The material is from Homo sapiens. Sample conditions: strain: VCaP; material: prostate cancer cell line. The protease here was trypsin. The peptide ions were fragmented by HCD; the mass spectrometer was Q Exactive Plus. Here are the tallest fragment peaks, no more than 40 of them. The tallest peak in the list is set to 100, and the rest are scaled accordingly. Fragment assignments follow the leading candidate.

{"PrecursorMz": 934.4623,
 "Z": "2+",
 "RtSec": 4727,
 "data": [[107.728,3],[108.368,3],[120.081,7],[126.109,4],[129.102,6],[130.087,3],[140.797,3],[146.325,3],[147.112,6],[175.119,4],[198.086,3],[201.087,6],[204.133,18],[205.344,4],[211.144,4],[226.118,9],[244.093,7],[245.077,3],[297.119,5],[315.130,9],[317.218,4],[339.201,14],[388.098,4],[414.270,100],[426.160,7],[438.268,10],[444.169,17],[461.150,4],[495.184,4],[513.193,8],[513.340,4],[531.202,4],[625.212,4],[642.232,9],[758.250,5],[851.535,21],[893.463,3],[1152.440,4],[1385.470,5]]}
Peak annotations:
129.102 → y1-H2O
130.087 → y1-NH3
147.112 → y1
201.087 → b2
204.133 → y2
211.144 → internal IP
226.118 → internal PQ
244.093 → internal NE
245.077 → internal ED
297.119 → b3-H2O
315.130 → b3
317.218 → y3
339.201 → internal IPQ
414.270 → y4
426.160 → b4-H2O
438.268 → internal PQLV
444.169 → b4
461.150 → internal ESED
513.193 → b5-H2O
513.340 → y5
531.202 → b5
642.232 → b6-H2O
758.250 → b7-NH3
851.535 → y8
Possible sequences:
1) (fo)-ATNESEDEIPQLVPIGK (85%)
Calculated monoisotopic mass: 1866.9211 Da; Precursor mass error: -5.9 ppm; Explained intensity: 83%; Cleavages seen: 10 of 16; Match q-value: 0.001; Source protein: Ribosomal L1 domain-containing protein 1 (RSL1D1, O76021); Organism: Homo sapiens; Precursor neutral mass: 1866.910 Da